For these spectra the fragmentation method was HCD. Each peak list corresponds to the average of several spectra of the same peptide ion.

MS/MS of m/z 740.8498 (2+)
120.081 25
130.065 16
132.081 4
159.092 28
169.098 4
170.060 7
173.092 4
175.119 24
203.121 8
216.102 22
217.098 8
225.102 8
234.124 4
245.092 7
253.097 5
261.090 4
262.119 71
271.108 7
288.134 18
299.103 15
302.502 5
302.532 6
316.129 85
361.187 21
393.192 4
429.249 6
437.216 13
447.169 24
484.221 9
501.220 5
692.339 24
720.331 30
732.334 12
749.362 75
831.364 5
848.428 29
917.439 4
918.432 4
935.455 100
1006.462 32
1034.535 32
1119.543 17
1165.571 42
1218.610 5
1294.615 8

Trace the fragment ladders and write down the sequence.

A neutral mass of 1479.685 Da follows from the precursor at m/z 740.8498 with charge 2+.

y-ion series, C-terminus onward, starting at 19.018 (water plus a proton):
y1 175.119: +156.101 = R
y3 393.192: +218.073 = a mass that would fit A + M(+15.99), or M + S
y(n) 692.339: +299.147 = a mass that would fit L/I + W
y(n) 749.362: +57.023 = G
y(n) 848.428: +99.066 = V
y(n) 935.455: +87.027 = S
y(n) 1034.535: +99.080 = V
y(n) 1165.571: +131.036 = M
y(n) 1294.615: +129.044 = E
Gap between the last y ion and the whole peptide (MH+): 186.08 = W

From the N-terminus, the b series, with one proton (1.007) as its origin:
b2 316.129: +315.122 = a mass that would fit E + W
b3 447.169: +131.040 = M
b(n) 732.334: +285.165 = a mass that would fit V + W

From these steps alone: WEMVSVG[299.147 Da][218.073 Da]R.

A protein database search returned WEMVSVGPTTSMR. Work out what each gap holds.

299.147: PTT, 299.148 by calculation
218.073: SM, 218.073 by calculation
The peptide's calculated mass is 1479.685 Da.

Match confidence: 0.99
Fragment matches:
imm(W): 159.092
y1+: 175.119
int. EM: 261.090
a2+: 288.134
b2+: 316.129
y3+: 393.192
b3+: 447.169
y6+: 692.339
b6+: 732.334
y7+: 749.362
y8+: 848.428
y9-NH3+: 918.432
y9+: 935.455
y10+: 1034.535
y11+: 1165.571
y12+: 1294.615